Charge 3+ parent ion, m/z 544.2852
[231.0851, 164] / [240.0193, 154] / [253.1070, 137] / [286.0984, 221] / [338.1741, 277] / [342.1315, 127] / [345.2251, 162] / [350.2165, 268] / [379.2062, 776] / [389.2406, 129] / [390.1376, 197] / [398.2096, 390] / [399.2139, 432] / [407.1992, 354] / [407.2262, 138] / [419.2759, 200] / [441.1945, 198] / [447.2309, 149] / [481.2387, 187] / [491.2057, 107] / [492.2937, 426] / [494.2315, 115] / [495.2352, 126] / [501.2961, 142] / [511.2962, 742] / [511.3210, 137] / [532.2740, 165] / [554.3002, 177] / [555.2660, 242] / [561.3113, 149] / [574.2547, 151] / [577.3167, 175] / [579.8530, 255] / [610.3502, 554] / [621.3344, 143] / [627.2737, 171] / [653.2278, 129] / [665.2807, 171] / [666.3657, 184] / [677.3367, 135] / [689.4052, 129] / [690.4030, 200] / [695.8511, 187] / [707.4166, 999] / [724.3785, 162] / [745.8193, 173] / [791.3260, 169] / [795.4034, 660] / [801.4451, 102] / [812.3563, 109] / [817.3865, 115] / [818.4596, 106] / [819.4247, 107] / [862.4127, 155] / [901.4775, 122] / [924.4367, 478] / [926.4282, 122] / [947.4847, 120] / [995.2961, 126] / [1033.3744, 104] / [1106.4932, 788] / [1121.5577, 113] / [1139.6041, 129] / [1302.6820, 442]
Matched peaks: y3 398.2096, y4 511.2962, y6 707.4166, b3 379.2062, b4 492.2937, b6 666.3657, b7 795.4034, b8 924.4367, y6-NH3 690.4030, y7-H2O 818.4596, y7-NH3 819.4247, y8-H2O 947.4847, y10-H2O 1121.5577, b5-H2O 561.3113, b12-NH3(2+) 677.3367, internal VLH 350.2165
Putative peptide: IQHISSEEPVLHNK (confidence 0.99)
Formula: C71H115N21O23 | Monoisotopic mass: 1629.8475 Da | Mass error: -8.4 ppm | Explained intensity: 39% | Bonds covered: 7 of 13 | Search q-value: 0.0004 | Neutral mass: 1629.834 Da | Order taken from the database: I1-H3, P9-V10, H12-K14

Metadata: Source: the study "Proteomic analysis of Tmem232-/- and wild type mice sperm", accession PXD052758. organism=Mus musculus. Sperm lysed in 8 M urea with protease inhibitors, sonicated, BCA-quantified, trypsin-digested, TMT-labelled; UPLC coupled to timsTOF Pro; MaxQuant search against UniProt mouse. Experimental condition: material: sperm from caudal epididymis; time: 8 weeks old; multiplexed genotypes: Tmem232 knockout and wild type. The protease used was trypsin. Run on timsTOF Pro. Charge deconvolution was applied to those fragments whose charge was readable.